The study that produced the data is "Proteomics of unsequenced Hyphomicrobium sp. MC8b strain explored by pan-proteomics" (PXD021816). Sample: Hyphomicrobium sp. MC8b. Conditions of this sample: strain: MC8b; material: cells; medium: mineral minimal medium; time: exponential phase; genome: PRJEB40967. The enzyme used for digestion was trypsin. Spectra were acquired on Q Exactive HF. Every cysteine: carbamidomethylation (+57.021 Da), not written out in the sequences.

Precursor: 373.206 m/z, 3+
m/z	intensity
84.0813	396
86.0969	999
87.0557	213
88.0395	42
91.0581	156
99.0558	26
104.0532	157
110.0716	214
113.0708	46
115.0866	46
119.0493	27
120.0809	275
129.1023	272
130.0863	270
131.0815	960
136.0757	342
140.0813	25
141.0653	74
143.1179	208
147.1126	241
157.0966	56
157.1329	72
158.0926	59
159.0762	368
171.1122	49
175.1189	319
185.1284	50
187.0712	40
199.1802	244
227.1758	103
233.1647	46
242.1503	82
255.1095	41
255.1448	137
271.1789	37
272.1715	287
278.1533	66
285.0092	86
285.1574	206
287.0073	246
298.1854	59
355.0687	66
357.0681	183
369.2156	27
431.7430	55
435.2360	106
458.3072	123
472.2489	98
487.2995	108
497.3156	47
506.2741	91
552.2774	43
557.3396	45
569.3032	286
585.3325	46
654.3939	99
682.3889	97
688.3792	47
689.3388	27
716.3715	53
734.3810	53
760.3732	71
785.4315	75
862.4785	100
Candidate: SAPSLRDLMK
Est. probability: 0.99
Chemical formula: C47H84N14O15S
Calculated mass: 1116.5961 Da
Bonds covered: 4 of 9
Protein: ATP-dependent Clp protease ATP-binding subunit ClpA (HYPDE_40978, N0B8B4)
Order not fixed by the main ion series: S1-A2, S4-L8
Matched peaks: {"147.1126": "y_1", "278.1533": "y_2", "862.4785": "y_7", "431.7430": "y_7++", "159.0762": "b_2", "129.1023": "y_1-H2O", "130.0863": "y_1-NH3", "141.0653": "b_2-H2O", "131.0815": "a_2", "369.2156": "APSL internal", "472.2489": "SLRD internal", "569.3032": "PSLRD internal", "682.3889": "PSLRDL internal", "84.0813": "Imm-K-NH3", "86.0969": "Imm-L/I", "88.0395": "Imm-D", "104.0532": "Imm-M"}